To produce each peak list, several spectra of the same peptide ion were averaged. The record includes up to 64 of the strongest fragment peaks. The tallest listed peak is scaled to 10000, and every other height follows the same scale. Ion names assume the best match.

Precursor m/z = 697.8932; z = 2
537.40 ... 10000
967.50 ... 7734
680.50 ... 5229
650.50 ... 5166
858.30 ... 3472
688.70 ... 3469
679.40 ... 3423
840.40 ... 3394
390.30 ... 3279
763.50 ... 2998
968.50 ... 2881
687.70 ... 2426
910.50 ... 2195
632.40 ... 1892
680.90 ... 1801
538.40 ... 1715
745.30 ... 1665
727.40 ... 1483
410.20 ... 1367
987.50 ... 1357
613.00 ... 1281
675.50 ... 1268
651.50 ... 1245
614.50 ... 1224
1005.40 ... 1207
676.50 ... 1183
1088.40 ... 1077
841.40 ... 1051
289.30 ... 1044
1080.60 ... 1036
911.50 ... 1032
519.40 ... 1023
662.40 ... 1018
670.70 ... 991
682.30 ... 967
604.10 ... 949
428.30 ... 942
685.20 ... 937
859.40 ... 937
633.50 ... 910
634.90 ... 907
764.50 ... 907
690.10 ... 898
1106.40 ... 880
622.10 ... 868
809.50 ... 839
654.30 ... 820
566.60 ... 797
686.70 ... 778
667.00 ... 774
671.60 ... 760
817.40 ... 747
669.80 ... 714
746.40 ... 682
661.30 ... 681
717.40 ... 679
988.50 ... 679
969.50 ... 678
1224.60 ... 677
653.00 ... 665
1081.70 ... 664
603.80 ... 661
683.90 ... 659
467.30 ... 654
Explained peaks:
| m/z | ion |
|---|---|
| 289.30 | y2 +NR |
| 390.30 | y3 +T |
| 537.40 | y4 +F |
| 650.50 | y5 +L |
| 763.50 | y6 +L |
| 910.50 | y7 +F |
| 967.50 | y8 +G |
| 1080.60 | y9 +I |
| 1224.60 | y11 +GS |
| 613.00 | y11^2+ |
| 662.40 | y12^2+ +V |
| 428.30 | b5 |
| 632.40 | b7 +GF |
| 745.30 | b8 +L |
| 858.30 | b9 +L |
| 1005.40 | b10 +F |
| 410.20 | b5-H2O |
| 467.30 | b6-H2O |
| 727.40 | b8-H2O |
| 840.40 | b9-H2O |
| 987.50 | b10-H2O |
| 717.40 | a8 |
| 688.70 | prec-H2O^2+ |
| 538.40 | y4 M+1 |
| 633.50 | b7 M+1 |
| 651.50 | y5 M+1 |
| 764.50 | y6 M+1 |
| 841.40 | b9-H2O M+1 |
| 859.40 | b9 M+1 |
| 911.50 | y7 M+1 |
| 968.50 | y8 M+1 |
| 988.50 | b10-H2O M+1 |
| 1081.70 | y9 M+1 |
Interpretation: AVGSIGFLLFTNR - very high
Modified residues: none
Formula: C65H103N17O17
Calculated mass: 1393.7718 Da
Share of listed intensity explained: 66%
Stretches of unproven order: G3-S4, N12-R13

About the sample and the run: Sample organism: Rattus norvegicus. Fragmentation = CID. Fragment masses are of low resolution, good to about 0.5 m/z.